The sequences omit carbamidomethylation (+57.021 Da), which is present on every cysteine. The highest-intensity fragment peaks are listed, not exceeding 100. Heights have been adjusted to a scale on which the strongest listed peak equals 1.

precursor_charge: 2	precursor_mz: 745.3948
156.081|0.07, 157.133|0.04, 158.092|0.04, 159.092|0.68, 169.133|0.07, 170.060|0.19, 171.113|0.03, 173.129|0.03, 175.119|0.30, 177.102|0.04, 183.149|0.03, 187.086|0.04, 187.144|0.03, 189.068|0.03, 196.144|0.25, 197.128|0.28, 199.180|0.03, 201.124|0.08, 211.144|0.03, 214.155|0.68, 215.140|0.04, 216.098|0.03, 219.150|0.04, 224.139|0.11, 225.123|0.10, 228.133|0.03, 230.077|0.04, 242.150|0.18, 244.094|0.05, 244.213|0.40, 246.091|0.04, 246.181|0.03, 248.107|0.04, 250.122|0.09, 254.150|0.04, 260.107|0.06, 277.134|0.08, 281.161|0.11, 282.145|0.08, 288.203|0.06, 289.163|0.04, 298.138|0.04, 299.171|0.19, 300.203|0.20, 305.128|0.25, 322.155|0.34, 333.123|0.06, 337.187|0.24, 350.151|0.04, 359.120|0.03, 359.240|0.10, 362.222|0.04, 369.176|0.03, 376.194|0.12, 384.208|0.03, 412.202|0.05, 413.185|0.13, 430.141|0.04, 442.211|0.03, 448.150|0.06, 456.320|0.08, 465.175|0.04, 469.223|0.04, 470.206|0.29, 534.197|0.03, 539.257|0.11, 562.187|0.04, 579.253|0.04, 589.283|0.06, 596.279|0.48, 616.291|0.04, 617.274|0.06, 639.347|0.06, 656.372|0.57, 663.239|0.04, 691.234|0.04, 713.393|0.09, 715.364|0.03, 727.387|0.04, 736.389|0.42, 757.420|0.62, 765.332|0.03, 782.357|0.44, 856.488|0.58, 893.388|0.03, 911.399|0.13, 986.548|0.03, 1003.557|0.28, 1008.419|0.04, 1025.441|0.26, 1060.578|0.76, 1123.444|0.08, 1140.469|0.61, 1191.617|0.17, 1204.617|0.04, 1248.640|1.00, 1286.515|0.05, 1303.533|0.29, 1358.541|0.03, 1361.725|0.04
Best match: QIGMGFVTPAEAIR (0.99)
Theoretical neutral mass: 1488.7759 Da | Mass error: -0.6 ppm | Backbone bonds with an ion: 11 of 13 | Protein match: 40S ribosomal protein S11, putative (EHI_155410, C4LW92) | Location: 36-49 | Organism: Entamoeba histolytica | Order not fixed by the main ion series: P9-E11
Fragment assignments: [(158.092, "y1-NH3"), (171.113, "int IG"), (173.129, "int VT-CO"), (175.119, "y1"), (189.068, "int GM"), (201.124, "int VT"), (214.155, "a2"), (224.139, "b2-H2O"), (225.123, "b2-NH3"), (242.150, "b2"), (246.091, "int GMG"), (281.161, "b3-H2O"), (282.145, "b3-NH3"), (288.203, "y2"), (298.138, "int PAE"), (299.171, "b3"), (359.240, "y3"), (369.176, "int PAEA"), (412.202, "b4-H2O"), (413.185, "b4-NH3"), (469.223, "b5-H2O"), (470.206, "b5-NH3"), (616.291, "b6-H2O"), (617.274, "b6-NH3"), (639.347, "y6-NH3"), (656.372, "y6"), (715.364, "b7-H2O"), (736.389, "prec-H2O++"), (757.420, "y7"), (856.488, "y8"), (1003.557, "y9"), (1060.578, "y10"), (1191.617, "y11"), (1248.640, "y12"), (1361.725, "y13")]

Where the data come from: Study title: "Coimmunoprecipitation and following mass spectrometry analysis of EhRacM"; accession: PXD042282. Sampled organism(s): Entamoeba histolytica HM-1:IMSS. The enzyme used for digestion was trypsin. Instrument = Orbitrap Fusion Lumos.